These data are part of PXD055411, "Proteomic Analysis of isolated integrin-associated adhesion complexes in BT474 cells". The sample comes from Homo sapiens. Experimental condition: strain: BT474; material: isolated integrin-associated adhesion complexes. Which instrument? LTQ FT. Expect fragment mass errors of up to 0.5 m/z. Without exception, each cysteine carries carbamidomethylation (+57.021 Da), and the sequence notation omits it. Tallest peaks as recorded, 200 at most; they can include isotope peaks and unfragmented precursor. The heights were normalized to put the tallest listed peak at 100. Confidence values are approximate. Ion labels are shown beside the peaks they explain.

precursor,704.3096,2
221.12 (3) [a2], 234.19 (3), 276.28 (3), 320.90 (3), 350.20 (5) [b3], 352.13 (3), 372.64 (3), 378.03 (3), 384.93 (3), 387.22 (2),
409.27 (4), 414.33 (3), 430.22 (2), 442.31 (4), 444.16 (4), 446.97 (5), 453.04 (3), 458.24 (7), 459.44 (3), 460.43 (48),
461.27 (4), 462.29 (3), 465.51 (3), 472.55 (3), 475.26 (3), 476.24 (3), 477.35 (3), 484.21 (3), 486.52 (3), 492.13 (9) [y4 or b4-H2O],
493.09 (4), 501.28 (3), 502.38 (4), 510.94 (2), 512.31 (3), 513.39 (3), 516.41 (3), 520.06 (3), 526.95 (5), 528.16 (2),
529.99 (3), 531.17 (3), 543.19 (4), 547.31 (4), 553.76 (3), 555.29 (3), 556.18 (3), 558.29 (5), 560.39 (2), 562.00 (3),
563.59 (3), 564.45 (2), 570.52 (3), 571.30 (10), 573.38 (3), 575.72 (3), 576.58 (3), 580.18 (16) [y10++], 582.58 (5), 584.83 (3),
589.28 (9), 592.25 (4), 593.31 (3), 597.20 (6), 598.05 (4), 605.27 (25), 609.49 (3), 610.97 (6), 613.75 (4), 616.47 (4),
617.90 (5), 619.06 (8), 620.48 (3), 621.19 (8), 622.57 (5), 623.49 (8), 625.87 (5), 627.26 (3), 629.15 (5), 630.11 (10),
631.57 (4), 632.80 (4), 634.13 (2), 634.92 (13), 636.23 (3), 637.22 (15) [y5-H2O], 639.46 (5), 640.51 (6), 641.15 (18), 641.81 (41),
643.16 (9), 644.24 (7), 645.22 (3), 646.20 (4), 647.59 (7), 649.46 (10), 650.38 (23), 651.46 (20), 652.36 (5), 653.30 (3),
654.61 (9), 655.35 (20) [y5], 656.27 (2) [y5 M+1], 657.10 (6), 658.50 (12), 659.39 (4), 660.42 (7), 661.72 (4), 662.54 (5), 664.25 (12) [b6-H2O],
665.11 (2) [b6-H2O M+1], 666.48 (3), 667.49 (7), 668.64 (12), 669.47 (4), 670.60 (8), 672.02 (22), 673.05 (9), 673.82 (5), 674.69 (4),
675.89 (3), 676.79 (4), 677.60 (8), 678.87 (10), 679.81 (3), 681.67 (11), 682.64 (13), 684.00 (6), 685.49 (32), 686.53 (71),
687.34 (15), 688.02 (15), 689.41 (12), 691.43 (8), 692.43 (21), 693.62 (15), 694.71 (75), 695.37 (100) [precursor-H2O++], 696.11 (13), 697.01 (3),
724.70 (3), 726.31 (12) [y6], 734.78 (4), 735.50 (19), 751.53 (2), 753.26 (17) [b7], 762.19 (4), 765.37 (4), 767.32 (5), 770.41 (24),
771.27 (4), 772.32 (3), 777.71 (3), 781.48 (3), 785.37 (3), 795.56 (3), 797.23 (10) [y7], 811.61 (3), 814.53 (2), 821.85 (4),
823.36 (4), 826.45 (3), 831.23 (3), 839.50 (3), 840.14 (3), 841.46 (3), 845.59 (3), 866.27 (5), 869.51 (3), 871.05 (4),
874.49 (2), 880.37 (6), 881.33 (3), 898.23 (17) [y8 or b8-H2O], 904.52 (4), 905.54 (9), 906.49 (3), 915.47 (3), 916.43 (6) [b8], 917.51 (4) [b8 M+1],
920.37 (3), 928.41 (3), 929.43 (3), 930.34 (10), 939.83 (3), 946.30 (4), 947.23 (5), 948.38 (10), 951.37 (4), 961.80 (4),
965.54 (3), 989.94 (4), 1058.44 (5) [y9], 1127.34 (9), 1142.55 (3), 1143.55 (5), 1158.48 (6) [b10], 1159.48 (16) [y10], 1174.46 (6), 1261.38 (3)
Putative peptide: TFTCTAAYP(+15.99)ESK(+15.99)
Probability: 99%
Other contenders: -
Modifications: oxidation on P9 and oxidation on K12; Chemical formula: C60H90N14O23S; Calculated monoisotopic mass: 1406.6024 Da; Explained intensity: 18%; Bonds covered: 7 of 11; Protein match: Immunoglobulin heavy constant alpha 1 (IGHA1, P01876); Residues: 201-212; Measured neutral mass: 1406.605 Da; Residues the ladder does not order: T1-F2, C4-T5, P9-E10, S11-K12